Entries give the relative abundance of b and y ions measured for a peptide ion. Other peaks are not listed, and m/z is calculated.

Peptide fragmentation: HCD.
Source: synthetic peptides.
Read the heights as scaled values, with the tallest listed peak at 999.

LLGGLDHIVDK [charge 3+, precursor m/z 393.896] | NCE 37
Peak: 147.113, Intensity: 769 y1; Peak: 227.175, Intensity: 120 b2; Peak: 262.140, Intensity: 999 y2; Peak: 306.179, Intensity: 140 y5(2+); Peak: 361.208, Intensity: 480 y3; Peak: 363.693, Intensity: 110 y6(2+); Peak: 420.235, Intensity: 60 y7(2+); Peak: 448.745, Intensity: 90 y8(2+)
Peak: 474.292, Intensity: 310 y4; Peak: 477.256, Intensity: 90 y9(2+); Peak: 611.351, Intensity: 200 y5; Peak: 706.388, Intensity: 20 b7; Peak: 726.378, Intensity: 160 y6; Peak: 839.462, Intensity: 20 y7; Peak: 896.484, Intensity: 20 y8; Peak: 953.505, Intensity: 60 y9

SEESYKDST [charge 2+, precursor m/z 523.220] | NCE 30
Peak: 120.066, Intensity: 269 y1; Peak: 207.098, Intensity: 161 y2; Peak: 217.082, Intensity: 999 b2; Peak: 346.124, Intensity: 129 b3; Peak: 450.219, Intensity: 172 y4; Peak: 613.283, Intensity: 150 y5; Peak: 700.315, Intensity: 387 y6; Peak: 829.357, Intensity: 483 y7
Peak: 926.374, Intensity: 54 b8

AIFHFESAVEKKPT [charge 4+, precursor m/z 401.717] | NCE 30
Peak: 120.066, Intensity: 111 y1; Peak: 185.128, Intensity: 210 b2; Peak: 217.118, Intensity: 925 y2; Peak: 237.158, Intensity: 37 y4(2+); Peak: 301.679, Intensity: 62 y5(2+); Peak: 345.213, Intensity: 345 y3; Peak: 351.213, Intensity: 247 y6(2+); Peak: 386.732, Intensity: 49 y7(2+)
Peak: 416.703, Intensity: 12 b7(2+); Peak: 424.891, Intensity: 999 y11(3+); Peak: 430.248, Intensity: 210 y8(2+); Peak: 473.308, Intensity: 321 y4; Peak: 473.914, Intensity: 752 y12(3+); Peak: 494.769, Intensity: 123 y9(2+); Peak: 511.608, Intensity: 123 y13(3+); Peak: 568.303, Intensity: 530 y10(2+)
Peak: 602.351, Intensity: 456 y5; Peak: 636.833, Intensity: 247 y11(2+); Peak: 701.419, Intensity: 111 y6; Peak: 710.367, Intensity: 62 y12(2+); Peak: 745.367, Intensity: 12 b6; Peak: 832.399, Intensity: 74 b7; Peak: 859.488, Intensity: 86 y8; Peak: 988.531, Intensity: 25 y9
Peak: 1135.599, Intensity: 12 y10

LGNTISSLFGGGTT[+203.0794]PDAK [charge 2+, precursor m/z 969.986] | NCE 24
Peak: 147.113, Intensity: 70 y1; Peak: 218.150, Intensity: 190 y2; Peak: 285.156, Intensity: 60 b3; Peak: 386.203, Intensity: 300 b4; Peak: 430.230, Intensity: 999 y4; Peak: 499.287, Intensity: 519 b5; Peak: 586.320, Intensity: 60 b6; Peak: 734.357, Intensity: 70 y5
Peak: 786.436, Intensity: 290 b8; Peak: 933.504, Intensity: 290 b9; Peak: 949.447, Intensity: 280 y8; Peak: 990.525, Intensity: 90 b10; Peak: 1006.469, Intensity: 789 y9; Peak: 1153.537, Intensity: 699 y10; Peak: 1205.616, Intensity: 80 b13; Peak: 1353.653, Intensity: 190 y12
Peak: 1440.685, Intensity: 619 y13

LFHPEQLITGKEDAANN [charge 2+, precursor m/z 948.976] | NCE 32
Peak: 247.104, Intensity: 40 y2; Peak: 261.160, Intensity: 20 b2; Peak: 398.219, Intensity: 999 b3; Peak: 624.314, Intensity: 40 b5; Peak: 697.377, Intensity: 40 b12(2+); Peak: 752.373, Intensity: 100 b6; Peak: 754.891, Intensity: 60 b13(2+); Peak: 761.342, Intensity: 30 y7
Peak: 790.409, Intensity: 20 b14(2+); Peak: 818.364, Intensity: 70 y8; Peak: 818.900, Intensity: 90 y15(2+); Peak: 825.928, Intensity: 30 b15(2+); Peak: 865.457, Intensity: 140 b7; Peak: 919.412, Intensity: 140 y9; Peak: 978.541, Intensity: 250 b8; Peak: 1032.496, Intensity: 50 y10
Peak: 1079.588, Intensity: 60 b9; Peak: 1136.610, Intensity: 50 b10; Peak: 1145.580, Intensity: 30 y11; Peak: 1402.681, Intensity: 40 y13; Peak: 1499.734, Intensity: 220 y14

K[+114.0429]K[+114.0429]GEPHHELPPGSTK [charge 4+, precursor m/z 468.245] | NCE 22
Peak: 243.145, Intensity: 20 b2(2+); Peak: 245.137, Intensity: 10 y5(2+); Peak: 293.663, Intensity: 509 y6(2+); Peak: 336.177, Intensity: 30 b4(2+); Peak: 391.192, Intensity: 40 b8(3+); Peak: 392.214, Intensity: 60 y4; Peak: 400.544, Intensity: 40 y11(3+); Peak: 428.886, Intensity: 190 b9(3+)
Peak: 461.237, Intensity: 110 b10(3+); Peak: 462.565, Intensity: 10 y13(3+); Peak: 483.256, Intensity: 20 y9(2+); Peak: 485.283, Intensity: 20 b2; Peak: 489.267, Intensity: 380 y5; Peak: 521.763, Intensity: 20 b7(2+); Peak: 586.320, Intensity: 460 y6; Peak: 600.312, Intensity: 120 y11(2+)
Peak: 642.826, Intensity: 999 b9(2+); Peak: 671.347, Intensity: 40 b4; Peak: 691.352, Intensity: 20 b10(2+); Peak: 693.344, Intensity: 40 y13(2+)

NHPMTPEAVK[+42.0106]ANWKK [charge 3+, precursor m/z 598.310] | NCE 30
Peak: 147.113, Intensity: 160 y1; Peak: 252.109, Intensity: 999 b2; Peak: 275.208, Intensity: 80 y2; Peak: 339.655, Intensity: 20 b6(2+); Peak: 404.176, Intensity: 50 b7(2+); Peak: 408.740, Intensity: 190 y6(2+); Peak: 439.695, Intensity: 80 b8(2+); Peak: 458.274, Intensity: 140 y7(2+)
Peak: 461.287, Intensity: 80 y3; Peak: 480.202, Intensity: 50 b4; Peak: 493.793, Intensity: 90 y8(2+); Peak: 558.314, Intensity: 40 y9(2+); Peak: 574.282, Intensity: 20 b10(2+); Peak: 575.330, Intensity: 150 y4; Peak: 581.250, Intensity: 320 b5; Peak: 606.840, Intensity: 250 y10(2+)
Peak: 646.367, Intensity: 440 y5; Peak: 657.364, Intensity: 180 y11(2+); Peak: 722.884, Intensity: 20 y12(2+); Peak: 771.411, Intensity: 769 y13(2+); Peak: 807.345, Intensity: 230 b7; Peak: 816.473, Intensity: 559 y6; Peak: 878.383, Intensity: 260 b8; Peak: 915.541, Intensity: 250 y7
Peak: 977.451, Intensity: 140 b9; Peak: 986.578, Intensity: 180 y8; Peak: 1115.621, Intensity: 50 y9; Peak: 1212.674, Intensity: 280 y10; Peak: 1313.721, Intensity: 60 y11